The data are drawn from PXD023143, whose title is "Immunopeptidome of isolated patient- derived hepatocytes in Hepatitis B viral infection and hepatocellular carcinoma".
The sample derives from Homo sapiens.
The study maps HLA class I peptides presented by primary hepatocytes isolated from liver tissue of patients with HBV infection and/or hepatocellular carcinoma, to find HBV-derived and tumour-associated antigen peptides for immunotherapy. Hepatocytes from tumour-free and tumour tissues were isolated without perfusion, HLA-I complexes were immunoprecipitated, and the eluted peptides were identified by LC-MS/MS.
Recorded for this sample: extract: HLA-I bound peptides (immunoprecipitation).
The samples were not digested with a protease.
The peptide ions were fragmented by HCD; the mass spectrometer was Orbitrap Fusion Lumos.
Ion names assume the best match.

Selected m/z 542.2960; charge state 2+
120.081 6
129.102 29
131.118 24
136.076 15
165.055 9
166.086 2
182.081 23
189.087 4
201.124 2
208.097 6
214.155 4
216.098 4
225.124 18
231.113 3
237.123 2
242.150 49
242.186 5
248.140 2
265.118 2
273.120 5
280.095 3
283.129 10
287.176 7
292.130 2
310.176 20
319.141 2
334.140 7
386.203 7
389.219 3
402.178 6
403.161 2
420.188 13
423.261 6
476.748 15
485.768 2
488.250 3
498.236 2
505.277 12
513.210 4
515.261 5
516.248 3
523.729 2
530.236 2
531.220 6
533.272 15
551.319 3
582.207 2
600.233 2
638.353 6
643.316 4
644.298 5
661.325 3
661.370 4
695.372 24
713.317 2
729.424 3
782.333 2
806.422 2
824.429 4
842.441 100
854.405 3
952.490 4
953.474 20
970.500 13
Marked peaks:
842.441,y7
242.150,b2
695.372,y6
182.081,y1
953.474,y8-17
310.176,y2
225.124,b2-17
136.076,imm Y
533.272,b5
476.748,y8-18^2+
420.188,int QFGS
970.500,y8
505.277,a5
386.203,int GSQI
423.261,y3
120.081,imm F
638.353,y5
644.298,b6-17
273.120,int GSQ
242.186,int IK
515.261,b5-18
643.316,b6-18
824.429,y7-18
214.155,a2
952.490,y8-18
216.098,int SQ
551.319,y4
516.248,b5-17
389.219,b3
661.325,b6
292.130,int FGS
Candidate peptides: {"IQFGSQIKY": 0.99}
Formula: C51H78N12O14
Calculated monoisotopic mass: 1082.5760 Da
Bond coverage: 8 of 8
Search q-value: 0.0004
Protein match: Complement receptor type 1 (CR1, P17927)
Protein positions: 121-129
Organism: Homo sapiens
Order not fixed by the main ion series: none